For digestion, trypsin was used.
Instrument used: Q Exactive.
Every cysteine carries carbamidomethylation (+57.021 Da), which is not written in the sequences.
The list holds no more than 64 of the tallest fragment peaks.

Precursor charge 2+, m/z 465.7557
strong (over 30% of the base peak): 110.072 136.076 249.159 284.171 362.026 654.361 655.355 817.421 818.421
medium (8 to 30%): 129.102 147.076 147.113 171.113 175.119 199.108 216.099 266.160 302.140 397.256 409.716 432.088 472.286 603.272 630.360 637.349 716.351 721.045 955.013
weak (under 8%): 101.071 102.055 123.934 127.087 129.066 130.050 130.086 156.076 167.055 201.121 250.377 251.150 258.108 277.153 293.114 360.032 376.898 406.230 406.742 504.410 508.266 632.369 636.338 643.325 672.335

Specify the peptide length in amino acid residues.
Peptide length = 7 residues.

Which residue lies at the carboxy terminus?
Residue: lysine (K).

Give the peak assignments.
{"101.071": "immonium Q", "102.055": "immonium E", "110.072": "immonium H", "129.102": "y1-H2O", "130.086": "y1-NH3", "136.076": "immonium Y", "147.113": "y1", "249.159": "a2", "251.150": "int. LH", "258.108": "int. EQ", "266.160": "y2-H2O", "277.153": "b2", "284.171": "y2", "293.114": "int. YE", "397.256": "y3", "636.338": "y5-H2O", "654.361": "y5", "817.421": "y6"}

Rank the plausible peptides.
- IYEQLHK	95%